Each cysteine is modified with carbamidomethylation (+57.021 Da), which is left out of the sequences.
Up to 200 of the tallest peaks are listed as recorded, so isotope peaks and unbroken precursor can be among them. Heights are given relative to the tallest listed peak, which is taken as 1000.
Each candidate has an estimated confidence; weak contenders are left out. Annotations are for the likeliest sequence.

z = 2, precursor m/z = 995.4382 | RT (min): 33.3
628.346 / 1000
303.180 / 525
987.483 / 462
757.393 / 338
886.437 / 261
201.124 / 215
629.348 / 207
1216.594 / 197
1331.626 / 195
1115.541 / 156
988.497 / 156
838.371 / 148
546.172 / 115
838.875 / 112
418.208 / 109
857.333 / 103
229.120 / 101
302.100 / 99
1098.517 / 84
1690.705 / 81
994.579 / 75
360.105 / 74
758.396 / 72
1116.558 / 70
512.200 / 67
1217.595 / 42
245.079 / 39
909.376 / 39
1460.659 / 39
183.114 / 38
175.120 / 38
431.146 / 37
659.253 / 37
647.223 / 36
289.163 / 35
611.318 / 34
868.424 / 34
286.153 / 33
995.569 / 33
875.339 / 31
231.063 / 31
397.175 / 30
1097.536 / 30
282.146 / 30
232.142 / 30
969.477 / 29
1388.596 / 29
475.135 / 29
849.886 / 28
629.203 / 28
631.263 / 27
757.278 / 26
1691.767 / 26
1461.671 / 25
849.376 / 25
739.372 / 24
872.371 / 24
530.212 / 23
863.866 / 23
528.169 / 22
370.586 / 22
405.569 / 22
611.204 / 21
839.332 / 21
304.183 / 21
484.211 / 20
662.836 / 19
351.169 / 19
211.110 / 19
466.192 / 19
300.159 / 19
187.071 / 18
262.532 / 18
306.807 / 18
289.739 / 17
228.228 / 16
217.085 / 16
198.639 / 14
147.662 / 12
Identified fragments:
  175.120 y1 +R
  303.180 y2 +Q
  418.208 y3 +D
  628.346 y5 +PL
  757.393 y6 +E
  886.437 y7 +E
  987.483 y8 +T
  1115.541 y9 +Q
  1216.594 y10 +T
  1331.626 y11 +D
  1460.659 y12 +E
  1690.705 y14 +DD
  229.120 b2 +EV
  300.159 b3 +A
  530.212 b5 +DD
  659.253 b6 +E
  875.339 b8 +DT
  286.153 y2-NH3
  611.318 y5-NH3
  739.372 y6-H2O
  868.424 y7-H2O
  969.477 y8-H2O
  1097.536 y9-H2O
  1098.517 y9-NH3
  872.371 y15-H2O++
  211.110 b2-H2O
  282.146 b3-H2O
  397.175 b4-H2O
  512.200 b5-H2O
  857.333 b8-H2O
  201.124 a2
  631.263 a6
  187.071 internal AD
  217.085 internal DT
  231.063 internal DD
  245.079 internal DE
  302.100 internal ADD
  360.105 internal DDE
  431.146 internal ADDE
  475.135 internal DDED
  304.183 y2 M+1
  629.348 y5 M+1
  758.396 y6 M+1
  1217.595 y10 M+1
  1461.671 y12 M+1
Assignment: EVADDEDTQTEEPLDQR (confidence 0.99)
Modifications: none | Calculated mass: 1988.8447 Da | Error: +8.6 ppm | Backbone bonds with an ion: 13 of 16 | Neutral mass: 1988.862 Da | Order not shown by the fragments: E1-V2, P13-L14

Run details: The origin of the sample is Homo sapiens. The method of fragmentation was HCD.